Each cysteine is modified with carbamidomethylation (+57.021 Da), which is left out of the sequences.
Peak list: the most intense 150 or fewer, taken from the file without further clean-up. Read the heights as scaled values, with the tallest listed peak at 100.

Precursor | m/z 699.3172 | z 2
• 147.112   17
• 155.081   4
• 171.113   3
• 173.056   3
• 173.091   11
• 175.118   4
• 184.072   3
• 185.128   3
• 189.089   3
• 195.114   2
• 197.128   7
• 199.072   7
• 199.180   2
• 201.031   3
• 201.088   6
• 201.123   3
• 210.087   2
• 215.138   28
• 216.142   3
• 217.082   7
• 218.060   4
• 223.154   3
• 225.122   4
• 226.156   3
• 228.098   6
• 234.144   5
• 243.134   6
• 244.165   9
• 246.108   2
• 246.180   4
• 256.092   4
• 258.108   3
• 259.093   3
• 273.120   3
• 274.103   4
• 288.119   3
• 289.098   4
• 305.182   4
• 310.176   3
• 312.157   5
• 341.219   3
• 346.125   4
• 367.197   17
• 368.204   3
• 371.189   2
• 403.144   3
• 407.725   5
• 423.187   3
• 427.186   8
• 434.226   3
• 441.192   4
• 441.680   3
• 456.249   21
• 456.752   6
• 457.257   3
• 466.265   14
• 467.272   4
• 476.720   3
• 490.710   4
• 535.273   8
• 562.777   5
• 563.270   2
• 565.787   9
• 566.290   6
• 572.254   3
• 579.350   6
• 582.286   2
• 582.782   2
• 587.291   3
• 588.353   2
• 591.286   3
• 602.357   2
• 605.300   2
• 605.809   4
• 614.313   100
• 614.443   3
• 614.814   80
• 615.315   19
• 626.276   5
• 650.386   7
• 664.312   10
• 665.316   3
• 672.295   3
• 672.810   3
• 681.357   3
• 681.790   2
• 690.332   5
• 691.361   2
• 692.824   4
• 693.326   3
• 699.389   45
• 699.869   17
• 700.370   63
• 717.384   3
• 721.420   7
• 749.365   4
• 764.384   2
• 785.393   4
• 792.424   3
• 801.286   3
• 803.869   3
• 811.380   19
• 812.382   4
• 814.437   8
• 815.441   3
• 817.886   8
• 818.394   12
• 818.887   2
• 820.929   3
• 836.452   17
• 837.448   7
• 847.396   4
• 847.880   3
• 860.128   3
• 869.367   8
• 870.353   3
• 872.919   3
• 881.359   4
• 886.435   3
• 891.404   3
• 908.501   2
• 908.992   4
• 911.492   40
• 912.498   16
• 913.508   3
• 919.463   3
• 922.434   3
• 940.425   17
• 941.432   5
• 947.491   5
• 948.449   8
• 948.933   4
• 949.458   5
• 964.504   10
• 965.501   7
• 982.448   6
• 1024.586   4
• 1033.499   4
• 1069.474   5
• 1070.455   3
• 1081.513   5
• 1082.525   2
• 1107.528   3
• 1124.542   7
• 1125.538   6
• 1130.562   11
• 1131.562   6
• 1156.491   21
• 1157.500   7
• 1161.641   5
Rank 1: DGTCQDAAIVGYK [99%]
Molecular formula: C58H92N16O22S
Theoretical neutral mass: 1396.6293 Da
Error: -6.7 ppm
Intensity explained: 14%
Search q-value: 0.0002
Protein match: Profilin (Pfn1, A0A3L7GNI5)
Position in protein: 14-26
Organism: Cricetulus griseus
Peptide ends: one end was not made by the enzyme
Identified fragments: 147.112 y1+, 173.056 b2+, 246.108 a3+, 256.092 b3-H2O+, 274.103 b3+, 310.176 y2+, 367.197 y3+, 368.204 y3+ isotope, 466.265 y4+, 467.272 y4+ isotope, 562.777 y10++, 579.350 y5+, 650.386 y6+, 721.420 y7+, 801.286 b8-H2O+, 836.452 y8+, 837.448 y8+ isotope, 947.491 y9-NH3+, 964.504 y9+, 965.501 y9+ isotope, 1070.455 b11-H2O+, 1124.542 y10+, 1125.538 y10+ isotope

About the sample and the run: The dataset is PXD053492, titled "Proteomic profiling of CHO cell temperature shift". The sample analysed here came from Cricetulus griseus. Recorded for this sample: strain: CHO-K1 (monoclonal antibody producing); material: cells; medium: SFM-II; treatment: 37 °C (no shift). The protease used was trypsin. Recorded with HCD fragmentation (instrument: Orbitrap Eclipse).